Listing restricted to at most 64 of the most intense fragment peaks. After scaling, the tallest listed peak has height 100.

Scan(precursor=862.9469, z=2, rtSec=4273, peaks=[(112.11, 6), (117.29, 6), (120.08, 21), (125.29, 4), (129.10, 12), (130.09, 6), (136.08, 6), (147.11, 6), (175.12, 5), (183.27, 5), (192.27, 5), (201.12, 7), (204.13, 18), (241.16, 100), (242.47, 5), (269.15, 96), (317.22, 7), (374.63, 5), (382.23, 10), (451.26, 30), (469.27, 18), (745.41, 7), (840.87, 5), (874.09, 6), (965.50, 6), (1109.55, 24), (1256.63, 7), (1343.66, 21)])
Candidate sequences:
1) [Delta:H(2)C(2)]-EIISFGSGYGGNSLLGK (0.90)
Modified residues: an acetaldehyde adduct on the N-terminus
Monoisotopic mass: 1723.8781 Da
Precursor error: +0.7 ppm
Share of listed intensity explained: 88%
Fragment annotation:
120.08	immonium F
129.10	y1-H2O+
130.09	y1-NH3+
136.08	immonium Y
147.11	y1+
201.12	internal-IS
204.13	y2+
241.16	a2+
269.15	b2+
317.22	y3+
382.23	b3+
451.26	b4-H2O+
469.27	b4+
745.41	y8+
965.50	y10+
1109.55	y12+
1256.63	y13+
1343.66	y14+

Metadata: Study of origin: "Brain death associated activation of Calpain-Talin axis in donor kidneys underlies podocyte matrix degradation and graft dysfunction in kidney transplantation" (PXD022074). The specimen is from Homo sapiens. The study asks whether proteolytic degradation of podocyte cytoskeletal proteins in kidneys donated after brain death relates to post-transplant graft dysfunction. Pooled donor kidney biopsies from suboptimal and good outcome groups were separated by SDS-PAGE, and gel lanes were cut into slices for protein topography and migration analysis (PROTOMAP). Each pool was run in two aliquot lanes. The sample: run type: fraction series; material: kidney cortex biopsy, pooled; fraction: gel slice 11. Proteolytic enzyme: trypsin. The data come from Q Exactive HF.